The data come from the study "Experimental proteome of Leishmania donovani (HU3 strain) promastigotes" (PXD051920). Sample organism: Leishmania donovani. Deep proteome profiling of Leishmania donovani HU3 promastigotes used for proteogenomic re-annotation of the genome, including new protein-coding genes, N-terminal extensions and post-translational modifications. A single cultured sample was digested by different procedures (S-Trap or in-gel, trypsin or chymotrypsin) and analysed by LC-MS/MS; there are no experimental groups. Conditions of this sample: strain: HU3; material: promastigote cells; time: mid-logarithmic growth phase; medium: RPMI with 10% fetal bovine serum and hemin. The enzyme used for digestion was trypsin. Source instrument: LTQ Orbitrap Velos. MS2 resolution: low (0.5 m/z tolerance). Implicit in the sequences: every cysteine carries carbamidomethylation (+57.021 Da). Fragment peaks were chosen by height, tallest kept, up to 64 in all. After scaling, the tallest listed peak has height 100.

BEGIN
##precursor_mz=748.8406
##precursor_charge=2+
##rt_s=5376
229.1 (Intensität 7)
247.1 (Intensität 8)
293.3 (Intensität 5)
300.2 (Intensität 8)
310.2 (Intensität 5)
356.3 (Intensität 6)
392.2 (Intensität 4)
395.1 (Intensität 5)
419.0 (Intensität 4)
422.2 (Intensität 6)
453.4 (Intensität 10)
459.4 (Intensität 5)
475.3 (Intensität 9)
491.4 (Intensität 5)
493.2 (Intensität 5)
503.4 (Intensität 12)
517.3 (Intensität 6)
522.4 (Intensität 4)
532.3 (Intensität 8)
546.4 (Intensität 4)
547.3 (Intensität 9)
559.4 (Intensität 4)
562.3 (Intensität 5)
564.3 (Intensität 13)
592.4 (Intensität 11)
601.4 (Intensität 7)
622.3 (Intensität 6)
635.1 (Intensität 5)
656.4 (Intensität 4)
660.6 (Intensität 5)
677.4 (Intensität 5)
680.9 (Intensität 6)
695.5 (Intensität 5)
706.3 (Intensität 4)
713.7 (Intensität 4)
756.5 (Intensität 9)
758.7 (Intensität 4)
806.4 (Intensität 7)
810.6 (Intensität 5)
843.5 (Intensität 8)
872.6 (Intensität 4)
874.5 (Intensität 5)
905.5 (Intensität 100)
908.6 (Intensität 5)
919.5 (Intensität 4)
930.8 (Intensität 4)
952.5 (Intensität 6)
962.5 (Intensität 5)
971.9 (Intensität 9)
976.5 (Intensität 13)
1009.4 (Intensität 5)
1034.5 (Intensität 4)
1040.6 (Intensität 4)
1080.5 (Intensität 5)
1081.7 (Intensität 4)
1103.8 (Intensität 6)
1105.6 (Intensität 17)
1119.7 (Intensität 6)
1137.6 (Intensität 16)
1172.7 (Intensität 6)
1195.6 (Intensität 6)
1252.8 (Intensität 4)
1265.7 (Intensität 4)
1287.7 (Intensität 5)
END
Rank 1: EYVEAPGEFDGQR
Confidence: almost certain
Formula: C65H93N17O24
Calculated monoisotopic mass: 1495.6579 Da
Precursor mass error: +5.8 ppm
Intensity explained: 44%
Bond coverage: 7 of 12
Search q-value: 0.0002
Neutral mass: 1495.667 Da
Stretches of unproven order: E1-Y2, P6-E8, G11-R13
Ions assigned: 475.3 is y4, 622.3 is y5, 905.5 is y8, 453.4 is y8^2, 976.5 is y9, 1105.6 is y10, 293.3 is b2, 392.2 is b3, 592.4 is b5, 1137.6 is b10, 503.4 is b4-H2O, 493.2 is a4, 564.3 is a5